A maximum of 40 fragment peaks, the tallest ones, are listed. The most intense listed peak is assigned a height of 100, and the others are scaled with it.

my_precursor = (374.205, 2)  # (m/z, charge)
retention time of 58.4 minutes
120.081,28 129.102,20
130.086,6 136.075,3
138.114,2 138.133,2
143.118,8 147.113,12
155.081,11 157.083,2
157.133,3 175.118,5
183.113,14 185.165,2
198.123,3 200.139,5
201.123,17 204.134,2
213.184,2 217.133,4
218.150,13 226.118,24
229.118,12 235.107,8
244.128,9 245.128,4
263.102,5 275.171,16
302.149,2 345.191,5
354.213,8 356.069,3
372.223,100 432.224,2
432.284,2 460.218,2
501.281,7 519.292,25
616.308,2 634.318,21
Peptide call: IDFPGAK
Probability correct: 99%
Other possibilities: none found
PTMs: none
Elemental formula: C35H54N8O10
Explained intensity: 82%
Bond coverage: 6 of 6
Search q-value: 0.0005
Neutral mass: 746.395 Da
Marked peaks:
120.081,28[imm(F)] 129.102,20[y1-H2O]
130.086,6[y1-NH3] 136.075,3[?]
138.114,2[?] 138.133,2[?]
143.118,8[?] 147.113,12[y1]
155.081,11[PG internal] 157.083,2[?]
157.133,3[?] 175.118,5[?]
183.113,14[?] 185.165,2[?]
198.123,3[?] 200.139,5[y2-H2O]
201.123,17[a2] 204.134,2[?]
213.184,2[?] 217.133,4[FP-CO internal]
218.150,13[y2] 226.118,24[PGA internal]
229.118,12[b2] 235.107,8[DF-CO internal]
244.128,9[?] 245.128,4[FP internal]
263.102,5[DF internal] 275.171,16[y3]
302.149,2[FPG internal] 345.191,5[?]
354.213,8[y4-H2O] 356.069,3[?]
372.223,100[y4] 432.224,2[?]
432.284,2[?] 460.218,2[?]
501.281,7[?] 519.292,25[y5]
616.308,2[y6-H2O] 634.318,21[y6]

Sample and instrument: Organism: Triticum aestivum. Wheat mutant RYNO3936 and its wild-type parent Tugela DN were subjected to water deficit stress and re-watering. Leaf proteomes were compared over time (day 0, 7, 14, 21) by iTRAQ LC-MS. Protein cleavage by trypsin. Measurements were performed with Orbitrap Fusion as the instrument.